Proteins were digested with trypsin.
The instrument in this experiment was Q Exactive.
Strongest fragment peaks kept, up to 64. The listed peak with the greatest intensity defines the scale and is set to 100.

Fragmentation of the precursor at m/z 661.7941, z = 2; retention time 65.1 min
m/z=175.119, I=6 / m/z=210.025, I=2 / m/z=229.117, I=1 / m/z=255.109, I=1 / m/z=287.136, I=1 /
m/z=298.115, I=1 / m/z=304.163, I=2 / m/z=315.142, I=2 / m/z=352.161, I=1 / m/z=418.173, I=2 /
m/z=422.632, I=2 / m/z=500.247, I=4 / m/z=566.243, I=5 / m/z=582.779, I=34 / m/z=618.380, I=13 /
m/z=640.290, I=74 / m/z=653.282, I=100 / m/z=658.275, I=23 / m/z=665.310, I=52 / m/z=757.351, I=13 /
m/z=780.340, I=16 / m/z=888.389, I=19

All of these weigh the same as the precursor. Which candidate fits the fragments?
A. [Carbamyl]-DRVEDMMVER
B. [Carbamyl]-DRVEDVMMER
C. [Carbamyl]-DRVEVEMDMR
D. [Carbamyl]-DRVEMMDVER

Option B: [Carbamyl]-DRVEDVMMER.

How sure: 85%
Matched peaks:
653.282 p-NH3^2+
665.310 y(5)
582.779 y(9)^2+
658.275 b(5)
888.389 b(7)
780.340 y(6)
757.351 b(6)
175.119 y(1)
566.243 y(4)
500.247 int RVED
418.173 y(3)-NH3
304.163 y(2)
315.142 b(2)
287.136 y(2)-NH3
298.115 b(2)-NH3
229.117 int VE